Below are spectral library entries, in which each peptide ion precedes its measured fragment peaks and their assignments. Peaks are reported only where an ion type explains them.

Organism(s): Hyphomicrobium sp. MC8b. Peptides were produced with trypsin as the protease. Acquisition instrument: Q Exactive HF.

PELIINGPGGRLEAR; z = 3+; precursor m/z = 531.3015
112.087;11[imm R-NH3] 155.081;9[internal GP] 158.092;13[y1-NH3]
175.119;62[y1] 199.107;80[a2] 199.180;41[internal LI-CO]
215.139;12[internal EL-CO] 227.102;100[b2] 227.176;19[internal LI]
243.135;18[internal EL] 246.156;68[y2] 340.186;39[b3]
419.730;10[y8-NH3 2+] 428.242;11[y8 2+] 448.243;5[y9-NH3 2+]
456.755;16[y9 2+] 488.284;4[y4] 513.777;26[y10 2+]
570.318;40[y11 2+] 626.858;34[y12 2+] 683.405;37[y13 2+]
739.409;5[y14-NH3 2+] 741.393;9[y7-NH3] 747.924;27[y14 2+]
838.452;10[y8-NH3] 895.476;26[y9-NH3] 1009.521;20[y10-NH3]
Confidence in the match: almost certain, 99%